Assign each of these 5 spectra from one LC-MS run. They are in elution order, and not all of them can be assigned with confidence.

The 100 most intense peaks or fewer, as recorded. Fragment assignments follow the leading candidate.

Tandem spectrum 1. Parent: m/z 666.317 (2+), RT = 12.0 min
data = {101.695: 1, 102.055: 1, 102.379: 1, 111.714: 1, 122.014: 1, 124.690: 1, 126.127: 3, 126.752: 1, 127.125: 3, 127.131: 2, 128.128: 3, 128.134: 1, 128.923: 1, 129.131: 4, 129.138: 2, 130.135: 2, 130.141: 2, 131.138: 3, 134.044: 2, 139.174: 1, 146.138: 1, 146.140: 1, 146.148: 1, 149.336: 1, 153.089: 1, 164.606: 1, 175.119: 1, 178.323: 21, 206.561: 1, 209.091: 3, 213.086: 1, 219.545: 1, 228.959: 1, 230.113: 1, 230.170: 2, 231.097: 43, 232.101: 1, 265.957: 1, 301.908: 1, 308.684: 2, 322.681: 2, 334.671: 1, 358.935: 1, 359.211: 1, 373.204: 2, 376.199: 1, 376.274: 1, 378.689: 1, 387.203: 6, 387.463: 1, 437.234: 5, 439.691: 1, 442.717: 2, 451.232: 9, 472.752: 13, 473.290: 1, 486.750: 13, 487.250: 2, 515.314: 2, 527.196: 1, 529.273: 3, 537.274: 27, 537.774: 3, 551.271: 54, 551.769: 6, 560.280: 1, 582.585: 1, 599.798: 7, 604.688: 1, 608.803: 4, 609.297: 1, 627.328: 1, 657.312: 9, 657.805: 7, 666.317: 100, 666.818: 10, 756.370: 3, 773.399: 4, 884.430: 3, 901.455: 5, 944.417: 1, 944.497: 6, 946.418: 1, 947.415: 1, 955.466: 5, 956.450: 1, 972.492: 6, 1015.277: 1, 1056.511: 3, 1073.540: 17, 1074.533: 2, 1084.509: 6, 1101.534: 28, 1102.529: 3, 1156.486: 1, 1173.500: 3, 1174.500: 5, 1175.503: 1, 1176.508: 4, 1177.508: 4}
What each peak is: nothing assigned
Plausible peptides: no reliable match

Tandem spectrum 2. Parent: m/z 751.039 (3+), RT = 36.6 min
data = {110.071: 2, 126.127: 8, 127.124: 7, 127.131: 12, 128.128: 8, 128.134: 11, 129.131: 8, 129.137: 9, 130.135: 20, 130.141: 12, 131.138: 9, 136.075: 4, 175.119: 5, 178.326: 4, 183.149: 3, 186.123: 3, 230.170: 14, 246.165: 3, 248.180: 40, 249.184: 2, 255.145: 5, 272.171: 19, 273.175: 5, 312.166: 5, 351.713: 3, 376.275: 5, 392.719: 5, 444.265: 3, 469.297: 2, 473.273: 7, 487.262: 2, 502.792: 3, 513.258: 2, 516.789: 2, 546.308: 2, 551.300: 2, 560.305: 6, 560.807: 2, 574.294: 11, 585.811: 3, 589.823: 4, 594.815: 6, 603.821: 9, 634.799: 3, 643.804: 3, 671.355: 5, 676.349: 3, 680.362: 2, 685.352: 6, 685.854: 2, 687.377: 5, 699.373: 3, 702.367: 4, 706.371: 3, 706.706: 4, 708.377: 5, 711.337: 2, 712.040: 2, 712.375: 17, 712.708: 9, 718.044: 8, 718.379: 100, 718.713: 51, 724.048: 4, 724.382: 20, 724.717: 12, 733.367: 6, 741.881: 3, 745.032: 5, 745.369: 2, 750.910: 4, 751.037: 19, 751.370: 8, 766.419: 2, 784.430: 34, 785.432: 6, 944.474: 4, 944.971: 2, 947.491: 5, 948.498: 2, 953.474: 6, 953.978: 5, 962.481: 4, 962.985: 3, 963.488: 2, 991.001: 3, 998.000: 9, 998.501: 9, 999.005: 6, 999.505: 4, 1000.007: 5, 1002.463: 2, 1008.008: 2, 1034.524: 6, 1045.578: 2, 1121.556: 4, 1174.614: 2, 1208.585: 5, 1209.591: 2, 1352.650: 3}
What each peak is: nothing assigned
Plausible peptides: none found

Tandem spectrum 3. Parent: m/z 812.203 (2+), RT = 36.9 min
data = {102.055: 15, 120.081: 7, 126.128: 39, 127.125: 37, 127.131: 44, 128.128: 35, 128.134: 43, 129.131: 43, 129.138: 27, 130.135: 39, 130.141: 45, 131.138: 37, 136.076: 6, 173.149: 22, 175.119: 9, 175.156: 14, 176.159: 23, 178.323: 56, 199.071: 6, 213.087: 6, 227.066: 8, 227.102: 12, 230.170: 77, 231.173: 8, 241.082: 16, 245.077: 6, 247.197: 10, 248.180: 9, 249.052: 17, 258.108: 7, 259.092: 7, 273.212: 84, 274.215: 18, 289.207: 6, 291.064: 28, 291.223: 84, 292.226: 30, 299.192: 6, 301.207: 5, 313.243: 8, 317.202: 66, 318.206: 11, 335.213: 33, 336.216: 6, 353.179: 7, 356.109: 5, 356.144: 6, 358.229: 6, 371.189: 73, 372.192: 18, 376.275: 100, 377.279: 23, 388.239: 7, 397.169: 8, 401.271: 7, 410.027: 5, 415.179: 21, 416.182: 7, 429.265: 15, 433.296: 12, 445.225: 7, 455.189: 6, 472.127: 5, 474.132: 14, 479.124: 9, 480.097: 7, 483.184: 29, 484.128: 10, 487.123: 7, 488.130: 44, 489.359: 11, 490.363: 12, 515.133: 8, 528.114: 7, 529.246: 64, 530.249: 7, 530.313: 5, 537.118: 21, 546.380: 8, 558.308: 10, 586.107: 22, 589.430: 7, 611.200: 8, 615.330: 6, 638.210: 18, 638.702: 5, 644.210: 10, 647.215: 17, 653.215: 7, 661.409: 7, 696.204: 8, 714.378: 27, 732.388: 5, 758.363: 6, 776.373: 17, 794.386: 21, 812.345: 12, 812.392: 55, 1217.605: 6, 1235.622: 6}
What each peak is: nothing assigned
Plausible peptides: no confident match

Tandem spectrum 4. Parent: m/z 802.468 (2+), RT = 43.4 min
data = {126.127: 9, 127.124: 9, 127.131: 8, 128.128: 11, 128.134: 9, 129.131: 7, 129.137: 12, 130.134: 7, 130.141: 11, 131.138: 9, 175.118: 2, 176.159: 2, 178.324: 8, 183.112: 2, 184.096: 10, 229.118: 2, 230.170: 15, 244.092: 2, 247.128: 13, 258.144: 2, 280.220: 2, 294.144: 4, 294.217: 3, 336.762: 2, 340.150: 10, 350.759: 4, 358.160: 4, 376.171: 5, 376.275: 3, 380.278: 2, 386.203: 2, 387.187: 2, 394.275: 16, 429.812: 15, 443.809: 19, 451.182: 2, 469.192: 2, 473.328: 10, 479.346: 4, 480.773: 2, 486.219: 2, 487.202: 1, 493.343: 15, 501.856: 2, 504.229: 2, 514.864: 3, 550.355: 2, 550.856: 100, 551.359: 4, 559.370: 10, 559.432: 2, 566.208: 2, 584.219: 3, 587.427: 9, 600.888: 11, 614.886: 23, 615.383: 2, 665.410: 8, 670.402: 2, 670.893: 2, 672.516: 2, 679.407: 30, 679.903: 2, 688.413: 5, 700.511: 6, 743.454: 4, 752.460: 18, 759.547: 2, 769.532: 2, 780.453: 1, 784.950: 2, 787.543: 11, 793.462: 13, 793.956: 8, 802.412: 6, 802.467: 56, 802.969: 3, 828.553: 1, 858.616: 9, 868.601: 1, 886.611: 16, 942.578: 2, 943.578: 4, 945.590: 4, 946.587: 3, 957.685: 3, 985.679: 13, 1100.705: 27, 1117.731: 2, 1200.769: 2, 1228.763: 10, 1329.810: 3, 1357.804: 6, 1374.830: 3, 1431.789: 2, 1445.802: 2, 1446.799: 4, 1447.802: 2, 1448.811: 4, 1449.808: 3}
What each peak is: nothing assigned
Plausible peptides: no peptide assigned

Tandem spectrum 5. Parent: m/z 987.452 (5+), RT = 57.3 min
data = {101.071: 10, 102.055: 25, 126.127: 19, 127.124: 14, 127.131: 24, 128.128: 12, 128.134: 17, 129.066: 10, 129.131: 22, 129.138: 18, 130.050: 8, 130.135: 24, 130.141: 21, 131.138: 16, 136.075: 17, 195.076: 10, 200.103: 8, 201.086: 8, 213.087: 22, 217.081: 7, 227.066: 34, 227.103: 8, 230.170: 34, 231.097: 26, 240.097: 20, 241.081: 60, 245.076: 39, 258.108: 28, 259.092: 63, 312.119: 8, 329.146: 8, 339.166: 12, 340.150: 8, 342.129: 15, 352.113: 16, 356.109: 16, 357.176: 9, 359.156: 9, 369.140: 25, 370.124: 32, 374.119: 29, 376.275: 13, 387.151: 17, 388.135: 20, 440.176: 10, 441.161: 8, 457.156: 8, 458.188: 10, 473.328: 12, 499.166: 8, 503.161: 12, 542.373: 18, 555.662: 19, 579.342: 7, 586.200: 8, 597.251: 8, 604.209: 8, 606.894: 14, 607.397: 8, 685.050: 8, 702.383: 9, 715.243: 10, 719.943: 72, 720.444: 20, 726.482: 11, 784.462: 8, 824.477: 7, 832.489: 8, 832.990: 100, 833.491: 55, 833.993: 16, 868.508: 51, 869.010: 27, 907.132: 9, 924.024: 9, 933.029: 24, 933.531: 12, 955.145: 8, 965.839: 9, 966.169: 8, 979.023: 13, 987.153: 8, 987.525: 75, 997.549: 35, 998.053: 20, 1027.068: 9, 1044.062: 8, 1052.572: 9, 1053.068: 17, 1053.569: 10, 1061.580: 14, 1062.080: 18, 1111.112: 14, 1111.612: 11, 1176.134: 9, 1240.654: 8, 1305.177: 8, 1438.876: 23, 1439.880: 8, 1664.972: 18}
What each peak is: nothing assigned
Plausible peptides: unassigned

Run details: Biological source: Mus musculus. Sample conditions: strain: C57BL/6J; material: quadriceps muscle; extract: TiO2 phosphopeptide enrichment (acetyl-lysine flow-through); sex: female; mixed groups: young, aged, aged + Corylin, pooled reference. Digestion of the proteins employed trypsin. Tandem mass spectra were obtained on Orbitrap Fusion Lumos.